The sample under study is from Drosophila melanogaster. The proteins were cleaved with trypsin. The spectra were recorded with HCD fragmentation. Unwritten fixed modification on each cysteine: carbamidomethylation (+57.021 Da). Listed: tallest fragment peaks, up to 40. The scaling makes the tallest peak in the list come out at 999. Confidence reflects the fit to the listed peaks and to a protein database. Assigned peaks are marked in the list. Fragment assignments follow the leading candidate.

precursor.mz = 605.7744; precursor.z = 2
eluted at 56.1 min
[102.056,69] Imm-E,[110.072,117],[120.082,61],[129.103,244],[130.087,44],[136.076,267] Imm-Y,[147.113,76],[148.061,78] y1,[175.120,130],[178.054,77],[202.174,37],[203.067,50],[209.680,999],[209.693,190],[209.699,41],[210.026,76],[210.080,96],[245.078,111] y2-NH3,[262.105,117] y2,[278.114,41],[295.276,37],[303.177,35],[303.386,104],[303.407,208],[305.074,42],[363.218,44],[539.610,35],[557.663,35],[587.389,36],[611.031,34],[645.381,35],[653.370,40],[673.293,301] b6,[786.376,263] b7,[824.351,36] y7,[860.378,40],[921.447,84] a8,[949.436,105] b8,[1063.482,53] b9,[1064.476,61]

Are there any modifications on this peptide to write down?
None to report.

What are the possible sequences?
TREGNDLYNE
Confidence: 0.99

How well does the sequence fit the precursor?
m/z calculated: 605.7704. Resulting error: +6.6 ppm.

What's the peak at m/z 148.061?
At m/z 148.061: y1, corresponding to the last residue (E), charge 1+.